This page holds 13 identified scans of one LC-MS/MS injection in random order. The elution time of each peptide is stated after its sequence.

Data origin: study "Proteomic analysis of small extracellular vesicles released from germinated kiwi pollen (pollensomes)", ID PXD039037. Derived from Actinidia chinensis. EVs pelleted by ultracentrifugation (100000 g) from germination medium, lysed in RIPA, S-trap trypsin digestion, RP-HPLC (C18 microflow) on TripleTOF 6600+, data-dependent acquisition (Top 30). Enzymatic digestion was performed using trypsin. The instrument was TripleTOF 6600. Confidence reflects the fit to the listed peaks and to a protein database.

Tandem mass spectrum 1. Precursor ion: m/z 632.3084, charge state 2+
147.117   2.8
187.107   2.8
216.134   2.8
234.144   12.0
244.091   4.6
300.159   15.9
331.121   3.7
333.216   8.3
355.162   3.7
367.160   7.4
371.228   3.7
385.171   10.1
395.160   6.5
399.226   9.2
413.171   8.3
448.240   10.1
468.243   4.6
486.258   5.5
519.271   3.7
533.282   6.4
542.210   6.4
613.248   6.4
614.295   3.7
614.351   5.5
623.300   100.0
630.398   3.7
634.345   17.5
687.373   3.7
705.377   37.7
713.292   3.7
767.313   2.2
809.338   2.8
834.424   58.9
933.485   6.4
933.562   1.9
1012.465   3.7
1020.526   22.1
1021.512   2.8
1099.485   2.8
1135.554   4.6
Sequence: QDSVEATAEVSK
Match probability: 99%
Close rivals: none
Ion assignments:
147.117   2.8 (?)
187.107   2.8 (internal-SV)
216.134   2.8 (y2-H2O+)
234.144   12.0 (y2+)
244.091   4.6 (b2+)
300.159   15.9 (?)
331.121   3.7 (b3+)
333.216   8.3 (y3+)
355.162   3.7 (?)
367.160   7.4 (?)
371.228   3.7 (?)
385.171   10.1 (?)
395.160   6.5 (?)
399.226   9.2 (?)
413.171   8.3 (b4-NH3+)
448.240   10.1 (?)
468.243   4.6 (?)
486.258   5.5 (?)
519.271   3.7 (?)
533.282   6.4 (?)
542.210   6.4 (b5-NH3+)
613.248   6.4 (b6-NH3+)
614.295   3.7 (?)
614.351   5.5 (?)
623.300   100.0 (parent-H2O++)
630.398   3.7 (?)
634.345   17.5 (y6+)
687.373   3.7 (y7-H2O+)
705.377   37.7 (y7+)
713.292   3.7 (?)
767.313   2.2 (?)
809.338   2.8 (?)
834.424   58.9 (y8+)
933.485   6.4 (y9+)
933.562   1.9 (?)
1012.465   3.7 (b10-H2O+)
1020.526   22.1 (y10+)
1021.512   2.8 (?)
1099.485   2.8 (b11-H2O+)
1135.554   4.6 (y11+)
Recorded at 17.8 min

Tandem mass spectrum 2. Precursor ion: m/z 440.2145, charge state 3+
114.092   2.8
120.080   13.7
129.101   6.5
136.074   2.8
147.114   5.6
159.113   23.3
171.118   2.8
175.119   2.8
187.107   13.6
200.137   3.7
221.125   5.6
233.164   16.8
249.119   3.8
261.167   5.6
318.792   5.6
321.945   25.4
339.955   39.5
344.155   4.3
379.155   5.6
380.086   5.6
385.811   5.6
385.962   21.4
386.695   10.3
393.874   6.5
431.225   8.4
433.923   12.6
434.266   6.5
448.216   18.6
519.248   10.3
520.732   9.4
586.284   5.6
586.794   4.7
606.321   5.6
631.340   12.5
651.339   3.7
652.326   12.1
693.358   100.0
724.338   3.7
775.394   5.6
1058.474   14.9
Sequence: FIEHC[+57.0215]LASADR
Match probability: 90%
Close rivals: none
Ion assignments:
114.092   2.8 (?)
120.080   13.7 (immonium F)
129.101   6.5 (?)
136.074   2.8 (?)
147.114   5.6 (?)
159.113   23.3 (?)
171.118   2.8 (?)
175.119   2.8 (y1+)
187.107   13.6 (?)
200.137   3.7 (?)
221.125   5.6 (?)
233.164   16.8 (a2+)
249.119   3.8 (?)
261.167   5.6 (?)
318.792   5.6 (?)
321.945   25.4 (?)
339.955   39.5 (?)
344.155   4.3 (b5++)
379.155   5.6 (?)
380.086   5.6 (?)
385.811   5.6 (?)
385.962   21.4 (?)
386.695   10.3 (?)
393.874   6.5 (?)
431.225   8.4 (?)
433.923   12.6 (?)
434.266   6.5 (?)
448.216   18.6 (y4+)
519.248   10.3 (y5+)
520.732   9.4 (y9-H2O++)
586.284   5.6 (y10++)
586.794   4.7 (?)
606.321   5.6 (?)
631.340   12.5 (?)
651.339   3.7 (?)
652.326   12.1 (?)
693.358   100.0 (?)
724.338   3.7 (?)
775.394   5.6 (?)
1058.474   14.9 (y9+)
Recorded at 20.9 min

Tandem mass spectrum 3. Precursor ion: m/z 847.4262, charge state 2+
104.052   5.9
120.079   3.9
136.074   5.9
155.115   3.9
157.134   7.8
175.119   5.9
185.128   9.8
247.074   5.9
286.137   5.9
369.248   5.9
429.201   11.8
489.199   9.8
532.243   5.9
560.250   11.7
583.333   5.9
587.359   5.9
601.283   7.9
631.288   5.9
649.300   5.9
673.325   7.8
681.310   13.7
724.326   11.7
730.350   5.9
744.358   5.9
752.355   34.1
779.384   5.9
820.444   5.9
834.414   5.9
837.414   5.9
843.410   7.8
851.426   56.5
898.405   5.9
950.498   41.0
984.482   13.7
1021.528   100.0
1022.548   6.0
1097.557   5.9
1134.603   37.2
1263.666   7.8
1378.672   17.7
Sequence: ALMDEIAVVATEEFR
Match probability: 99%
Close rivals: none
Ion assignments:
104.052   5.9 (immonium M)
120.079   3.9 (immonium F)
136.074   5.9 (?)
155.115   3.9 (?)
157.134   7.8 (a2+)
175.119   5.9 (y1+)
185.128   9.8 (b2+)
247.074   5.9 (internal-MD)
286.137   5.9 (?)
369.248   5.9 (?)
429.201   11.8 (?)
489.199   9.8 (internal-LMDE)
532.243   5.9 (a5+)
560.250   11.7 (b5+)
583.333   5.9 (?)
587.359   5.9 (?)
601.283   7.9 (?)
631.288   5.9 (?)
649.300   5.9 (?)
673.325   7.8 (b6+)
681.310   13.7 (y5+)
724.326   11.7 (?)
730.350   5.9 (?)
744.358   5.9 (b7+)
752.355   34.1 (y6+)
779.384   5.9 (?)
820.444   5.9 (?)
834.414   5.9 (y7-NH3+)
837.414   5.9 (?)
843.410   7.8 (?)
851.426   56.5 (y7+)
898.405   5.9 (?)
950.498   41.0 (y8+)
984.482   13.7 (?)
1021.528   100.0 (y9+)
1022.548   6.0 (?)
1097.557   5.9 (?)
1134.603   37.2 (y10+)
1263.666   7.8 (y11+)
1378.672   17.7 (y12+)
Recorded at 44.0 min

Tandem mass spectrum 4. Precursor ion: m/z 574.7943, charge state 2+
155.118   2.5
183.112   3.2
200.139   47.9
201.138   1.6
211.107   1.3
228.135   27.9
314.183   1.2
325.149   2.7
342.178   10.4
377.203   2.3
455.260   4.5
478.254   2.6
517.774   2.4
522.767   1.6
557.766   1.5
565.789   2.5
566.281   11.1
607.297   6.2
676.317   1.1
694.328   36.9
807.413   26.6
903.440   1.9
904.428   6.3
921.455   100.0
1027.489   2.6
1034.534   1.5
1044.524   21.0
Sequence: NLNLSETTEK
Match probability: 99%
Close rivals: none
Ion assignments:
155.118   2.5 (?)
183.112   3.2 (?)
200.139   47.9 (a2+)
201.138   1.6 (?)
211.107   1.3 (b2-NH3+)
228.135   27.9 (b2+)
314.183   1.2 (a3+)
325.149   2.7 (b3-NH3+)
342.178   10.4 (b3+)
377.203   2.3 (y3+)
455.260   4.5 (b4+)
478.254   2.6 (y4+)
517.774   2.4 (y9++)
522.767   1.6 (?)
557.766   1.5 (?)
565.789   2.5 (parent-H2O++)
566.281   11.1 (parent-NH3++)
607.297   6.2 (y5+)
676.317   1.1 (y6-H2O+)
694.328   36.9 (y6+)
807.413   26.6 (y7+)
903.440   1.9 (y8-H2O+)
904.428   6.3 (y8-NH3+)
921.455   100.0 (y8+)
1027.489   2.6 (?)
1034.534   1.5 (y9+)
1044.524   21.0 (?)
Recorded at 21.7 min

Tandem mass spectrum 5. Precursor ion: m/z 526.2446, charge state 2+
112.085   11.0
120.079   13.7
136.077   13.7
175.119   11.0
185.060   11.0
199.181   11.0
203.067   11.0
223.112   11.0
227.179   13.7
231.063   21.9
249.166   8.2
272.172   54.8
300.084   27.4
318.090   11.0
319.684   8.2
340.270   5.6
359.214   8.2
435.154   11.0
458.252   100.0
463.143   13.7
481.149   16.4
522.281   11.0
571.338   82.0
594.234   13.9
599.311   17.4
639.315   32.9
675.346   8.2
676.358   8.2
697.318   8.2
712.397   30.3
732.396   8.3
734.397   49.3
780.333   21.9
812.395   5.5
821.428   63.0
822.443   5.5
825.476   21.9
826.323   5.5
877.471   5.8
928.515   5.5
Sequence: DDSYLWPR
Match probability: 99%
Close rivals: none
Ion assignments:
112.085   11.0 (?)
120.079   13.7 (?)
136.077   13.7 (immonium Y)
175.119   11.0 (y1+)
185.060   11.0 (?)
199.181   11.0 (?)
203.067   11.0 (a2+)
223.112   11.0 (?)
227.179   13.7 (?)
231.063   21.9 (b2+)
249.166   8.2 (?)
272.172   54.8 (y2+)
300.084   27.4 (b3-H2O+)
318.090   11.0 (b3+)
319.684   8.2 (?)
340.270   5.6 (?)
359.214   8.2 (?)
435.154   11.0 (?)
458.252   100.0 (y3+)
463.143   13.7 (b4-H2O+)
481.149   16.4 (b4+)
522.281   11.0 (?)
571.338   82.0 (y4+)
594.234   13.9 (b5+)
599.311   17.4 (?)
639.315   32.9 (?)
675.346   8.2 (?)
676.358   8.2 (?)
697.318   8.2 (?)
712.397   30.3 (?)
732.396   8.3 (?)
734.397   49.3 (y5+)
780.333   21.9 (b6+)
812.395   5.5 (?)
821.428   63.0 (y6+)
822.443   5.5 (?)
825.476   21.9 (?)
826.323   5.5 (?)
877.471   5.8 (?)
928.515   5.5 (?)
Recorded at 31.4 min

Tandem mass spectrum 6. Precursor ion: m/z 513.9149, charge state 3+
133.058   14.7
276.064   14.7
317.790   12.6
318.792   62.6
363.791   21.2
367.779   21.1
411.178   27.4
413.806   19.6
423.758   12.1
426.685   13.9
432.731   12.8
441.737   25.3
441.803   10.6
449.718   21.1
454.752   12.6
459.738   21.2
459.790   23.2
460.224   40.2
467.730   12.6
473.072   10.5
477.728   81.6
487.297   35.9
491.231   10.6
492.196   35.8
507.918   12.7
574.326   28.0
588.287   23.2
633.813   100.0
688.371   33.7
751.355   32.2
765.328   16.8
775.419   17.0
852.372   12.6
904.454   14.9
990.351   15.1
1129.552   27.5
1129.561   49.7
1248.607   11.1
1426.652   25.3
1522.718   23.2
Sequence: IC[+57.0215]HPQESNSSRPK
Match probability: 99%
Close rivals: none
Ion assignments:
133.058   14.7 (?)
276.064   14.7 (?)
317.790   12.6 (?)
318.792   62.6 (?)
363.791   21.2 (?)
367.779   21.1 (?)
411.178   27.4 (b3+)
413.806   19.6 (?)
423.758   12.1 (?)
426.685   13.9 (b7++)
432.731   12.8 (?)
441.737   25.3 (?)
441.803   10.6 (?)
449.718   21.1 (?)
454.752   12.6 (?)
459.738   21.2 (?)
459.790   23.2 (?)
460.224   40.2 (?)
467.730   12.6 (?)
473.072   10.5 (?)
477.728   81.6 (?)
487.297   35.9 (y4+)
491.231   10.6 (?)
492.196   35.8 (?)
507.918   12.7 (parent-H2O+++)
574.326   28.0 (y5+)
588.287   23.2 (?)
633.813   100.0 (y11++)
688.371   33.7 (y6+)
751.355   32.2 (?)
765.328   16.8 (b6+)
775.419   17.0 (y7+)
852.372   12.6 (b7+)
904.454   14.9 (y8+)
990.351   15.1 (?)
1129.552   27.5 (?)
1129.561   49.7 (y10+)
1248.607   11.1 (y11-H2O+)
1426.652   25.3 (y12+)
1522.718   23.2 (?)
Recorded at 10.7 min

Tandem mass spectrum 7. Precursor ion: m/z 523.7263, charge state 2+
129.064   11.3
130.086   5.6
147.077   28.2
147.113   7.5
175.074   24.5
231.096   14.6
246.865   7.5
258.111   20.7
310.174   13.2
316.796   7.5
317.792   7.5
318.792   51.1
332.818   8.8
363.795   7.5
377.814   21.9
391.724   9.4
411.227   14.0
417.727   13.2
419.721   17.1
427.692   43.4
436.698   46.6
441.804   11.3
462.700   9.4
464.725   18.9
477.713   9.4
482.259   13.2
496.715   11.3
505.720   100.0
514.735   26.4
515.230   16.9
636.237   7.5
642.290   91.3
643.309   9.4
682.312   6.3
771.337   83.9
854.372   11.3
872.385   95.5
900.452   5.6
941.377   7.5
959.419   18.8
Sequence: SSTEC[+57.0215]ATYK
Match probability: 99%
Close rivals: none
Ion assignments:
129.064   11.3 (?)
130.086   5.6 (y1-NH3+)
147.077   28.2 (a2+)
147.113   7.5 (y1+)
175.074   24.5 (b2+)
231.096   14.6 (internal-TE)
246.865   7.5 (?)
258.111   20.7 (b3-H2O+)
310.174   13.2 (y2+)
316.796   7.5 (?)
317.792   7.5 (?)
318.792   51.1 (?)
332.818   8.8 (?)
363.795   7.5 (?)
377.814   21.9 (?)
391.724   9.4 (?)
411.227   14.0 (y3+)
417.727   13.2 (?)
419.721   17.1 (?)
427.692   43.4 (y7-H2O++)
436.698   46.6 (y7++)
441.804   11.3 (?)
462.700   9.4 (?)
464.725   18.9 (?)
477.713   9.4 (?)
482.259   13.2 (y4+)
496.715   11.3 (?)
505.720   100.0 (?)
514.735   26.4 (?)
515.230   16.9 (?)
636.237   7.5 (b6+)
642.290   91.3 (y5+)
643.309   9.4 (?)
682.312   6.3 (?)
771.337   83.9 (y6+)
854.372   11.3 (y7-H2O+)
872.385   95.5 (y7+)
900.452   5.6 (?)
941.377   7.5 (?)
959.419   18.8 (y8+)
Recorded at 12.8 min

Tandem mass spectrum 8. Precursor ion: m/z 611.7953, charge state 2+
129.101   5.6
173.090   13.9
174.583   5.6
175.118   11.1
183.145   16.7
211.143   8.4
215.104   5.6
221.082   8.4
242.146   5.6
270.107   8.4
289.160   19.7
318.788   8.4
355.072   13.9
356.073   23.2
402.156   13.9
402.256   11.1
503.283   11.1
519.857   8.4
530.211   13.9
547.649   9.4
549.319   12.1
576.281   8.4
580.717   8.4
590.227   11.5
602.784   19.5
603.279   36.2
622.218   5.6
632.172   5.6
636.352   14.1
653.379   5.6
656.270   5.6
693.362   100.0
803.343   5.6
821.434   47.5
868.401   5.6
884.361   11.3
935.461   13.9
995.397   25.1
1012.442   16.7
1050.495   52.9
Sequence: ATDNQGSFLNR
Match probability: 99%
Close rivals: none
Ion assignments:
129.101   5.6 (?)
173.090   13.9 (b2+)
174.583   5.6 (?)
175.118   11.1 (y1+)
183.145   16.7 (?)
211.143   8.4 (?)
215.104   5.6 (?)
221.082   8.4 (?)
242.146   5.6 (?)
270.107   8.4 (b3-H2O+)
289.160   19.7 (y2+)
318.788   8.4 (?)
355.072   13.9 (?)
356.073   23.2 (?)
402.156   13.9 (b4+)
402.256   11.1 (?)
503.283   11.1 (?)
519.857   8.4 (?)
530.211   13.9 (b5+)
547.649   9.4 (?)
549.319   12.1 (y4+)
576.281   8.4 (y10++)
580.717   8.4 (?)
590.227   11.5 (?)
602.784   19.5 (parent-H2O++)
603.279   36.2 (parent-NH3++)
622.218   5.6 (?)
632.172   5.6 (?)
636.352   14.1 (y5+)
653.379   5.6 (?)
656.270   5.6 (b7-H2O+)
693.362   100.0 (y6+)
803.343   5.6 (b8-H2O+)
821.434   47.5 (y7+)
868.401   5.6 (?)
884.361   11.3 (?)
935.461   13.9 (y8+)
995.397   25.1 (?)
1012.442   16.7 (?)
1050.495   52.9 (y9+)
Recorded at 22.0 min

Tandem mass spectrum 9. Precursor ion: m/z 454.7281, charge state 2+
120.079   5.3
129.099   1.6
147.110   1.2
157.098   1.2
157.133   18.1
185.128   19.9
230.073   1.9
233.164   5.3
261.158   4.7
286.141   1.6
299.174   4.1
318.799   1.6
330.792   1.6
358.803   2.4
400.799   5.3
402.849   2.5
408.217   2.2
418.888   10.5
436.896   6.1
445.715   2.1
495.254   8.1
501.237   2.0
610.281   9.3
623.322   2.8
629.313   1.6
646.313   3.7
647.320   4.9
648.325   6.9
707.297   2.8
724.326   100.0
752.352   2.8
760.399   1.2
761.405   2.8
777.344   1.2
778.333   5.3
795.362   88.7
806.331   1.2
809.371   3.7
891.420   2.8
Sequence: IANDSFNK
Match probability: 99%
Close rivals: none
Ion assignments:
120.079   5.3 (immonium F)
129.099   1.6 (?)
147.110   1.2 (y1+)
157.098   1.2 (?)
157.133   18.1 (a2+)
185.128   19.9 (b2+)
230.073   1.9 (?)
233.164   5.3 (?)
261.158   4.7 (y2+)
286.141   1.6 (?)
299.174   4.1 (b3+)
318.799   1.6 (?)
330.792   1.6 (?)
358.803   2.4 (?)
400.799   5.3 (?)
402.849   2.5 (?)
408.217   2.2 (y3+)
418.888   10.5 (?)
436.896   6.1 (?)
445.715   2.1 (parent-H2O++)
495.254   8.1 (y4+)
501.237   2.0 (b5+)
610.281   9.3 (y5+)
623.322   2.8 (?)
629.313   1.6 (?)
646.313   3.7 (?)
647.320   4.9 (?)
648.325   6.9 (?)
707.297   2.8 (y6-NH3+)
724.326   100.0 (y6+)
752.352   2.8 (?)
760.399   1.2 (?)
761.405   2.8 (?)
777.344   1.2 (y7-H2O+)
778.333   5.3 (y7-NH3+)
795.362   88.7 (y7+)
806.331   1.2 (?)
809.371   3.7 (?)
891.420   2.8 (?)
Recorded at 16.4 min

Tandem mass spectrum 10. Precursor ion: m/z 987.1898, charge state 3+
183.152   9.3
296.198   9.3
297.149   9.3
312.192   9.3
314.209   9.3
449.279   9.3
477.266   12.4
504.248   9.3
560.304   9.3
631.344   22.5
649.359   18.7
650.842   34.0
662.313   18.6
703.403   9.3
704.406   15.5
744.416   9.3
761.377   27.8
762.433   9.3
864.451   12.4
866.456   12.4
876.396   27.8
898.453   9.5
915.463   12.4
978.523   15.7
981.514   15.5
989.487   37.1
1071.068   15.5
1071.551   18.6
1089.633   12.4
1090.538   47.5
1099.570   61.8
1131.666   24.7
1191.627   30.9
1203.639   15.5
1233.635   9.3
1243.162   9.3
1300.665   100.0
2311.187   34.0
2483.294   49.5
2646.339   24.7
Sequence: LSLYTALGGVRPSAC[+57.0215]LPITIDVGTNNEK
Match probability: 99%
Close rivals: none
Ion assignments:
183.152   9.3 (?)
296.198   9.3 (b3-H2O+)
297.149   9.3 (?)
312.192   9.3 (internal-PIT)
314.209   9.3 (b3+)
449.279   9.3 (a4+)
477.266   12.4 (b4+)
504.248   9.3 (y4+)
560.304   9.3 (b5-H2O+)
631.344   22.5 (b6-H2O+)
649.359   18.7 (b6+)
650.842   34.0 (y12++)
662.313   18.6 (y6+)
703.403   9.3 (?)
704.406   15.5 (?)
744.416   9.3 (b7-H2O+)
761.377   27.8 (y7+)
762.433   9.3 (b7+)
864.451   12.4 (?)
866.456   12.4 (?)
876.396   27.8 (y8+)
898.453   9.5 (?)
915.463   12.4 (?)
978.523   15.7 (?)
981.514   15.5 (parent-NH3+++)
989.487   37.1 (y9+)
1071.068   15.5 (y20++)
1071.551   18.6 (?)
1089.633   12.4 (?)
1090.538   47.5 (y10+)
1099.570   61.8 (y21++)
1131.666   24.7 (b11+)
1191.627   30.9 (y23++)
1203.639   15.5 (y11+)
1233.635   9.3 (y24-NH3++)
1243.162   9.3 (?)
1300.665   100.0 (y12+)
2311.187   34.0 (y22+)
2483.294   49.5 (y24+)
2646.339   24.7 (y25+)
Recorded at 40.5 min

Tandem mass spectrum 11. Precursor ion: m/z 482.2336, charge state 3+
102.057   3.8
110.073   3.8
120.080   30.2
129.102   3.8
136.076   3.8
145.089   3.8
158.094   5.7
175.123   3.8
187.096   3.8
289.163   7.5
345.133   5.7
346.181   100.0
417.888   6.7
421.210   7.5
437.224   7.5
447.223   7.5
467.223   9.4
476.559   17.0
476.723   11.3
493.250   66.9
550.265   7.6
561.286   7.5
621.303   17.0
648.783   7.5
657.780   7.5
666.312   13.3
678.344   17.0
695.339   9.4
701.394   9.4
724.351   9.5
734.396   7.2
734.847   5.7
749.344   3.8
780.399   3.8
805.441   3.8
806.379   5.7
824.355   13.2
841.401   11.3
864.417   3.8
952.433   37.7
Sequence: LDTHVEEQFGGGR
Match probability: 99%
Close rivals: none
Ion assignments:
102.057   3.8 (?)
110.073   3.8 (immonium H)
120.080   30.2 (immonium F)
129.102   3.8 (?)
136.076   3.8 (?)
145.089   3.8 (?)
158.094   5.7 (y1-NH3+)
175.123   3.8 (?)
187.096   3.8 (?)
289.163   7.5 (y3+)
345.133   5.7 (?)
346.181   100.0 (y4+)
417.888   6.7 (?)
421.210   7.5 (?)
437.224   7.5 (?)
447.223   7.5 (?)
467.223   9.4 (b4+)
476.559   17.0 (parent-NH3+++)
476.723   11.3 (b8++)
493.250   66.9 (y5+)
550.265   7.6 (b9++)
561.286   7.5 (?)
621.303   17.0 (y6+)
648.783   7.5 (?)
657.780   7.5 (y12-NH3++)
666.312   13.3 (y12++)
678.344   17.0 (?)
695.339   9.4 (b6+)
701.394   9.4 (?)
724.351   9.5 (?)
734.396   7.2 (?)
734.847   5.7 (?)
749.344   3.8 (?)
780.399   3.8 (?)
805.441   3.8 (?)
806.379   5.7 (b7-H2O+)
824.355   13.2 (?)
841.401   11.3 (?)
864.417   3.8 (?)
952.433   37.7 (b8+)
Recorded at 22.9 min

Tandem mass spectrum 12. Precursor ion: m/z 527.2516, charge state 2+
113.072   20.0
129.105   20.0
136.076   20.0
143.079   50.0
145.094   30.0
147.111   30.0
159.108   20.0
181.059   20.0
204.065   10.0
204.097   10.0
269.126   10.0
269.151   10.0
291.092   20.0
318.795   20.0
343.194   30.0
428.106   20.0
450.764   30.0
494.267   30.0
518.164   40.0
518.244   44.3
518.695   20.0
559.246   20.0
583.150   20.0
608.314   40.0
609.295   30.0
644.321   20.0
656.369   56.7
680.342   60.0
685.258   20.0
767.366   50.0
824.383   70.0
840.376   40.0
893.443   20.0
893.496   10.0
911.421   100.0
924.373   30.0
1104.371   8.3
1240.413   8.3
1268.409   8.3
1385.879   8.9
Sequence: AASGSADFTAR
Match probability: 99%
Close rivals: none
Ion assignments:
113.072   20.0 (?)
129.105   20.0 (?)
136.076   20.0 (?)
143.079   50.0 (b2+)
145.094   30.0 (?)
147.111   30.0 (?)
159.108   20.0 (?)
181.059   20.0 (?)
204.065   10.0 (?)
204.097   10.0 (?)
269.126   10.0 (b4-H2O+)
269.151   10.0 (?)
291.092   20.0 (?)
318.795   20.0 (?)
343.194   30.0 (?)
428.106   20.0 (?)
450.764   30.0 (?)
494.267   30.0 (y4+)
518.164   40.0 (?)
518.244   44.3 (parent-H2O++)
518.695   20.0 (?)
559.246   20.0 (?)
583.150   20.0 (?)
608.314   40.0 (?)
609.295   30.0 (y5+)
644.321   20.0 (?)
656.369   56.7 (?)
680.342   60.0 (y6+)
685.258   20.0 (?)
767.366   50.0 (y7+)
824.383   70.0 (y8+)
840.376   40.0 (?)
893.443   20.0 (?)
893.496   10.0 (?)
911.421   100.0 (y9+)
924.373   30.0 (?)
1104.371   8.3 (?)
1240.413   8.3 (?)
1268.409   8.3 (?)
1385.879   8.9 (?)
Recorded at 17.7 min

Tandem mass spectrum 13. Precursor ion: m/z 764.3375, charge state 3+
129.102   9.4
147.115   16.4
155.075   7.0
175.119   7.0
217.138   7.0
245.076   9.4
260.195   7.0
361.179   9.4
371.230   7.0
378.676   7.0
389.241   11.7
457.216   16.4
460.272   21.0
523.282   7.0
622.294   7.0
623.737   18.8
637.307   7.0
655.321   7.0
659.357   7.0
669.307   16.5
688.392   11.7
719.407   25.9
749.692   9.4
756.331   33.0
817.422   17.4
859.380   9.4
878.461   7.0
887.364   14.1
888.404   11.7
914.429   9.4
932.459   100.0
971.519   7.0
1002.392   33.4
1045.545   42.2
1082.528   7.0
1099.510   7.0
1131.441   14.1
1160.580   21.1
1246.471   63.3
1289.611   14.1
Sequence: RGENPDSMDEDIDEEVAEIK
Match probability: 99%
Close rivals: none
Ion assignments:
129.102   9.4 (y1-H2O+)
147.115   16.4 (y1+)
155.075   7.0 (?)
175.119   7.0 (?)
217.138   7.0 (?)
245.076   9.4 (internal-DE)
260.195   7.0 (y2+)
361.179   9.4 (?)
371.230   7.0 (y3-H2O+)
378.676   7.0 (?)
389.241   11.7 (y3+)
457.216   16.4 (b4+)
460.272   21.0 (y4+)
523.282   7.0 (y9++)
622.294   7.0 (?)
623.737   18.8 (b11++)
637.307   7.0 (?)
655.321   7.0 (?)
659.357   7.0 (?)
669.307   16.5 (b6+)
688.392   11.7 (y6+)
719.407   25.9 (?)
749.692   9.4 (?)
756.331   33.0 (b7+)
817.422   17.4 (y7+)
859.380   9.4 (a8+)
878.461   7.0 (?)
887.364   14.1 (b8+)
888.404   11.7 (?)
914.429   9.4 (?)
932.459   100.0 (y8+)
971.519   7.0 (?)
1002.392   33.4 (b9+)
1045.545   42.2 (y9+)
1082.528   7.0 (?)
1099.510   7.0 (?)
1131.441   14.1 (b10+)
1160.580   21.1 (y10+)
1246.471   63.3 (b11+)
1289.611   14.1 (y11+)
Recorded at 31.9 min